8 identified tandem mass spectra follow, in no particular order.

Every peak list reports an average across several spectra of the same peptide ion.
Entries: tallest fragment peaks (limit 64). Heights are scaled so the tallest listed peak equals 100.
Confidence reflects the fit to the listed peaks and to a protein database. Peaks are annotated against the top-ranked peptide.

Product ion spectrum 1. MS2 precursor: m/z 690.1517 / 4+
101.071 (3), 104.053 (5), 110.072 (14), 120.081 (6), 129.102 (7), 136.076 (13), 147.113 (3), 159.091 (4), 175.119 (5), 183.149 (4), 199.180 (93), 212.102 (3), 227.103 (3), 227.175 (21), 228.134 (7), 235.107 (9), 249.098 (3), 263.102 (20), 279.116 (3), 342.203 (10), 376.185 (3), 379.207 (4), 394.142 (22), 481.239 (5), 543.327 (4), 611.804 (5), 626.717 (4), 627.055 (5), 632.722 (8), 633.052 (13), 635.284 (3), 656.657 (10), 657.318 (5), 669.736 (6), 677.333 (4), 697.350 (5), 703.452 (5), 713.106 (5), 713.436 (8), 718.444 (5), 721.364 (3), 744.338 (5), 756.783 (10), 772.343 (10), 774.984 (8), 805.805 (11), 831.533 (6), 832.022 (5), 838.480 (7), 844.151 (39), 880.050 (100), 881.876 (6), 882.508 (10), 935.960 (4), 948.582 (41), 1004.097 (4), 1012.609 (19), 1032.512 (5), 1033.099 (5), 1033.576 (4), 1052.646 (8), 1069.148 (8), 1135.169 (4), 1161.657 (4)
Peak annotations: [(175.12, "y1 +R"), (543.33, "y5"), (1052.65, "y10"), (718.44, "y13 2+ +INR"), (774.98, "y14 2+ +L"), (831.53, "y15 2+ +I"), (880.05, "y16 2+ +P"), (948.58, "y17 2+ +H"), (632.72, "y17 3+"), (713.44, "y19 3+ +LQ(deam)"), (1135.17, "y20 2+ +M"), (227.18, "b2 +LI"), (342.20, "b3 +D"), (1004.10, "y18-H2O 2+"), (199.18, "a2"), (228.13, "int. IN"), (235.11, "int. DF-CO"), (263.10, "int. DF"), (279.12, "int. FM"), (376.19, "int. IDF"), (394.14, "int. DFM"), (104.05, "imm(M)"), (110.07, "imm(H)"), (120.08, "imm(F)"), (633.05, "y17 3+ iso1"), (832.02, "y15 2+ iso1")]
Suggested sequence: LIDFMLQ(deam)HPILINRPIVVTPLGTR
Reliability: very strong
Could also be: none found

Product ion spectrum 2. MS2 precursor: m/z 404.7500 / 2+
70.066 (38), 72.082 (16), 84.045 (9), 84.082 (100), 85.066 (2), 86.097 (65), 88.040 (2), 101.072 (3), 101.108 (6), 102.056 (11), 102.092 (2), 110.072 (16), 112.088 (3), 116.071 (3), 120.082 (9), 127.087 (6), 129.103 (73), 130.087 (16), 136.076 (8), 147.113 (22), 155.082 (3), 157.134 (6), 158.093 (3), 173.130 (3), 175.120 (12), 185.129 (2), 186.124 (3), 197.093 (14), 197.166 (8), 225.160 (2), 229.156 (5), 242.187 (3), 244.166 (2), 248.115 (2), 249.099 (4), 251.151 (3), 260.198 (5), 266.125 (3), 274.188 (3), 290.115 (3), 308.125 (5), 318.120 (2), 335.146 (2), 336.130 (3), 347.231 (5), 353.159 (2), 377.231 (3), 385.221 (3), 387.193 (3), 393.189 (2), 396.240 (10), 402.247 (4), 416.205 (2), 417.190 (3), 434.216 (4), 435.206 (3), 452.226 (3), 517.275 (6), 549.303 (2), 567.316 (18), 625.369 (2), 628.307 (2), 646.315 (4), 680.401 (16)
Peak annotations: [(147.11, "y1 +K"), (260.20, "y2 +L"), (347.23, "y3 +S"), (567.32, "y5 +GY"), (680.40, "y6 +L"), (242.19, "b2 +KL"), (549.30, "b5 +GYS"), (129.10, "y1-H2O"), (130.09, "y1-NH3"), (225.16, "b2-NH3"), (101.11, "a1"), (396.24, "parent-NH3 2+"), (290.12, "int. GYS-H2O"), (308.13, "int. GYS"), (84.08, "imm(K-NH3)"), (86.10, "imm(L/I)"), (136.08, "imm(Y)")]
Suggested sequence: KLGYSLK
Reliability: very strong
Could also be: none found

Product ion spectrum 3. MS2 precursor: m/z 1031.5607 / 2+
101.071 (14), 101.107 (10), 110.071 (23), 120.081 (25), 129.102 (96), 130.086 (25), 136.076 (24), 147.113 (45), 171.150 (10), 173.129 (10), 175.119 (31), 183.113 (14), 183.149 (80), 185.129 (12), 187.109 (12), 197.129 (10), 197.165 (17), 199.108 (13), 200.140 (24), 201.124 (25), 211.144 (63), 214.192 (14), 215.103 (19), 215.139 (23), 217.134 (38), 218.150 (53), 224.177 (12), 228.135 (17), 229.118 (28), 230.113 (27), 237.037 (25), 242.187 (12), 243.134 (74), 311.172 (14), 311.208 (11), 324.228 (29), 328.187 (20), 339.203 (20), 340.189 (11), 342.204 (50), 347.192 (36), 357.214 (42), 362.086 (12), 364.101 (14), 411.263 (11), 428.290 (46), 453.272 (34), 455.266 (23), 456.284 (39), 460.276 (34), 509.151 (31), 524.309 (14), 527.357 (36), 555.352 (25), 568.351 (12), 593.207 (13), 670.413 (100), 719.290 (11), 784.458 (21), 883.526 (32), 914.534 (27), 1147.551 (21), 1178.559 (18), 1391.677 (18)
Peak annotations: [(147.11, "y1 +K"), (218.15, "y2 +A"), (347.19, "y3 +E"), (460.28, "y4 +I"), (670.41, "y6 +PL"), (914.53, "y8 +PF"), (242.19, "b2 +KL"), (357.21, "b3 +D"), (456.28, "b4 +V"), (555.35, "b5 +V"), (784.46, "b7 +TQ"), (883.53, "b8 +V"), (129.10, "y1-H2O"), (130.09, "y1-NH3"), (200.14, "y2-H2O"), (201.12, "y2-NH3"), (224.18, "b2-H2O"), (339.20, "b3-H2O"), (340.19, "b3-NH3"), (101.11, "a1"), (214.19, "a2"), (428.29, "a4"), (527.36, "a5"), (324.23, "int. PLI"), (328.19, "int. LDV"), (453.27, "int. PLIE"), (455.27, "int. PFPL"), (524.31, "int. PLIEA"), (568.35, "int. PFPLI"), (101.07, "imm(Q)"), (120.08, "imm(F)")]
Suggested sequence: KLDVVTQVC(hex)PFPLIEAK
Reliability: very strong
Could also be: none found

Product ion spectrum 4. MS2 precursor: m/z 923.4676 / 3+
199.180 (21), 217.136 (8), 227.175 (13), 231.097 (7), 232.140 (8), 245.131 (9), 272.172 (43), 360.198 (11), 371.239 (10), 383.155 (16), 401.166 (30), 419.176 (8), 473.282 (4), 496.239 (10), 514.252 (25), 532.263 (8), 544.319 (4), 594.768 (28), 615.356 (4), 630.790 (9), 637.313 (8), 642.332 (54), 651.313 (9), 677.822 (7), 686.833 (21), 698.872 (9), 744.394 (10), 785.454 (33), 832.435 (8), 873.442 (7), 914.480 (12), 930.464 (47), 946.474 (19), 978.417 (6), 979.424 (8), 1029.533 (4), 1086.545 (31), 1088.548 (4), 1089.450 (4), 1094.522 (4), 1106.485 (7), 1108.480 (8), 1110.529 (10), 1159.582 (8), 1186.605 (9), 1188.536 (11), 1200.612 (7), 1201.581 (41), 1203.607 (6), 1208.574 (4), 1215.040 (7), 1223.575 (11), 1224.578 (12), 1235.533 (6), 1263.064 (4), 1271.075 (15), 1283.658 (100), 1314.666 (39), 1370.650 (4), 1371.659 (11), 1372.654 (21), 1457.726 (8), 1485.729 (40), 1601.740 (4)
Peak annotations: [(785.45, "y7"), (914.48, "y8 +E"), (1186.61, "y11 +GSQ"), (1283.66, "y12 +P"), (642.33, "y12 2+"), (698.87, "y13 2+ +L"), (1188.54, "b11"), (594.77, "b11 2+"), (651.31, "b12 2+ +L"), (1372.65, "b13 +A"), (686.83, "b13 2+"), (1485.73, "b14 +L"), (371.24, "y3-H2O"), (677.82, "b13-H2O 2+"), (1457.73, "a14")]
Suggested sequence: LGN(deam)TRPC(cam)TTADLALPGSQEPAEVTLR
Reliability: strong
Could also be: none found

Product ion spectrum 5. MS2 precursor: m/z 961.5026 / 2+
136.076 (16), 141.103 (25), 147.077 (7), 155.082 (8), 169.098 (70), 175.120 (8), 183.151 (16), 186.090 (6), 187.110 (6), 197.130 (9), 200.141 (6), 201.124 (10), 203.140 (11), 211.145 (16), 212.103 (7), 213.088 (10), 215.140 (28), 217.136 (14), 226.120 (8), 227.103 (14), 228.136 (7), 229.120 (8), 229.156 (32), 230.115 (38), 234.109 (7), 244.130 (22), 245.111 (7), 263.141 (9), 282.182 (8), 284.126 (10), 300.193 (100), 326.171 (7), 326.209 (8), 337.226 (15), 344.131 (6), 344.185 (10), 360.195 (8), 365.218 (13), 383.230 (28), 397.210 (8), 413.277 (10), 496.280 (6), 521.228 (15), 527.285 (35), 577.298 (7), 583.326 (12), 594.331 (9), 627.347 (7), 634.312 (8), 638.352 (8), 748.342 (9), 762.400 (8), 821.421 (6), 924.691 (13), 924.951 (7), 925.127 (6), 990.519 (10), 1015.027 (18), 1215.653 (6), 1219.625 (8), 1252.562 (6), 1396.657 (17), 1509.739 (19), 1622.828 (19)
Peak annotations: [(203.14, "y2 +AL"), (300.19, "y3 +P"), (413.28, "y4 +I"), (229.12, "b2 +LD"), (521.23, "b4 +YE"), (634.31, "b5 +L"), (762.40, "b6 +K"), (1396.66, "b12"), (1509.74, "b13 +I"), (1622.83, "b14 +I"), (282.18, "y3-H2O"), (201.12, "a2"), (344.13, "int. PMD"), (136.08, "imm(Y)")]
Suggested sequence: LDYELKPMDFSGIIPAL
Reliability: very strong
Could also be: none found

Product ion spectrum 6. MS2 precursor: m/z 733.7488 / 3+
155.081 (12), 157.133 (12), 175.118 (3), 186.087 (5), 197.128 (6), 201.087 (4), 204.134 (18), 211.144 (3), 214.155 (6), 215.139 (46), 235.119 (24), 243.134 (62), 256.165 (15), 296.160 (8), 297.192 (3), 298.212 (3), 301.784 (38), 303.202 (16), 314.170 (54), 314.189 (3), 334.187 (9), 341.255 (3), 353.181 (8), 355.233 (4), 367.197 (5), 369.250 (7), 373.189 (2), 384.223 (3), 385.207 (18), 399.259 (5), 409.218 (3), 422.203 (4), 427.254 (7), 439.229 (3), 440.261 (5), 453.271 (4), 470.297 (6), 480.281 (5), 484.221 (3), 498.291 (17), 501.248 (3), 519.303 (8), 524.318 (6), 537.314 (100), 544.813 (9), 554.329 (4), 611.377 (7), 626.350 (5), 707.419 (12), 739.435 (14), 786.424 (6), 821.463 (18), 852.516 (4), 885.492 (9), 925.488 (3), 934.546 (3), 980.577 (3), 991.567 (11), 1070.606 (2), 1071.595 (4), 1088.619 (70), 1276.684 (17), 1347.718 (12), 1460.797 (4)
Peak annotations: [(204.13, "y2 +GK"), (303.20, "y3 +V"), (440.26, "y4 +H"), (537.31, "y5 +P"), (707.42, "y7 +GI"), (821.46, "y8 +N"), (934.55, "y9 +L"), (991.57, "y10 +G"), (1088.62, "y11 +P"), (544.81, "y11 2+"), (1276.68, "y13 +GM"), (1347.72, "y14 +A"), (1460.80, "y15 +L"), (243.13, "b2 +LE"), (314.17, "b3 +A"), (427.25, "b4 +L"), (498.29, "b5 +A"), (611.38, "b6 +I"), (739.44, "b7 +Q"), (852.52, "b8 +L"), (980.58, "b10 +AG"), (1071.60, "y11-NH3"), (786.42, "y16-NH3 2+"), (296.16, "b3-H2O"), (480.28, "b5-H2O"), (215.14, "a2"), (399.26, "a4"), (470.30, "a5"), (155.08, "int. PG"), (201.09, "int. EA"), (211.14, "int. IP"), (235.12, "int. PH"), (256.17, "int. ALA"), (298.21, "int. LAI"), (334.19, "int. PHV"), (355.23, "int. IQL"), (369.25, "int. ALAI"), (373.19, "int. LAGM"), (385.21, "int. EALA"), (439.23, "int. PGLNG")]
Suggested sequence: LEALAIQLAGMPGLNGIPHVGK
Reliability: very strong
Could also be: none found

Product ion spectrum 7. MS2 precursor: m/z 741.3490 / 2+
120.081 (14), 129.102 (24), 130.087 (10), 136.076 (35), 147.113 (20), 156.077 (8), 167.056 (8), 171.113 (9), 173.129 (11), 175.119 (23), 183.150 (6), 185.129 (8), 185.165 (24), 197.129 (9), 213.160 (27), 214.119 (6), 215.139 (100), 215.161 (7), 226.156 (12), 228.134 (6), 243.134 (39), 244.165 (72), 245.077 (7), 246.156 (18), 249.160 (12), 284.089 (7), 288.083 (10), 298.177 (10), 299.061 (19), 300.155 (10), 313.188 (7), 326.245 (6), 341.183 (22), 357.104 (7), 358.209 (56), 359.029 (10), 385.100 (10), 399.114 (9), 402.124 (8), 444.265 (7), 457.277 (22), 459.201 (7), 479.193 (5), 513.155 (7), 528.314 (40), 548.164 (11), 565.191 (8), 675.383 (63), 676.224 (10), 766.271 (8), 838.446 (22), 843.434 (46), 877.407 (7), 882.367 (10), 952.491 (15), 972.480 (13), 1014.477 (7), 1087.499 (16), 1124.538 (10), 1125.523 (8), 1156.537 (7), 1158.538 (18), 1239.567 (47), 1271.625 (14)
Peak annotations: [(147.11, "y1 +K"), (244.17, "y2 +P"), (358.21, "y3 +N"), (457.28, "y4 +V"), (528.31, "y5 +A"), (675.38, "y6 +F"), (838.45, "y7 +Y"), (952.49, "y8 +N"), (1124.54, "y10 +GD"), (1239.57, "y11 +N(deam)"), (243.13, "b2 +LE"), (129.10, "y1-H2O"), (130.09, "y1-NH3"), (226.16, "y2-H2O"), (341.18, "y3-NH3"), (215.14, "a2"), (171.11, "int. AV"), (214.12, "int. VN"), (245.08, "int. EN(deam)"), (288.08, "int. N(deam)GD"), (402.12, "int. N(deam)GDN"), (120.08, "imm(F)"), (136.08, "imm(Y)"), (1125.52, "y10 iso1")]
Suggested sequence: LEN(deam)GDNYFAVNPK
Reliability: strong
Could also be: LENGDDYFAVNPK, very weak

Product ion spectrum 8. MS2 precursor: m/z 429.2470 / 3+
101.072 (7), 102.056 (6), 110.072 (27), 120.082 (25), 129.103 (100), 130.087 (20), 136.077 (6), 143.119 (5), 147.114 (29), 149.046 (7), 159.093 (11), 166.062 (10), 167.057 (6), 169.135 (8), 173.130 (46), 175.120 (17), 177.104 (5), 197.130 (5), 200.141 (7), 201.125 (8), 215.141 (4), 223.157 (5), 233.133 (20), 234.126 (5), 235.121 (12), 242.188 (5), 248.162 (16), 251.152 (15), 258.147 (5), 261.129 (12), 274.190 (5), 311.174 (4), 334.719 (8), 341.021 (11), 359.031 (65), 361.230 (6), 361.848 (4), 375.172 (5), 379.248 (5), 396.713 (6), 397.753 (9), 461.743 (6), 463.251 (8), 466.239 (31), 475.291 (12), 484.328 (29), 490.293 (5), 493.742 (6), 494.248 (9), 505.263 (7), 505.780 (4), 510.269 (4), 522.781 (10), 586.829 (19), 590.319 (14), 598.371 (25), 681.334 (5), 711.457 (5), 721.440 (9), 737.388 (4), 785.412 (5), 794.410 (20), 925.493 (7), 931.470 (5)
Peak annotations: [(147.11, "y1 +K"), (248.16, "y2 +T"), (475.29, "y4 +NL"), (590.32, "y5 +N(deam)"), (737.39, "y6 +F"), (794.41, "y7 +G"), (931.47, "y8 +H"), (466.24, "y8 2+"), (522.78, "y9 2+ +L"), (586.83, "y10 2+ +K"), (242.19, "b2 +LK"), (925.49, "b8"), (463.25, "b8 2+"), (129.10, "y1-H2O"), (130.09, "y1-NH3"), (169.14, "b3-H2O 2+"), (379.25, "int. KLH"), (110.07, "imm(H)"), (120.08, "imm(F)")]
Suggested sequence: LKLHGFN(deam)NLTK
Reliability: strong
Could also be: LKLHGFNN(deam)LTK, very weak
The site of the modification is ambiguous.

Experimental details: Organism of origin: Escherichia coli. Precursor fragmentation: HCD.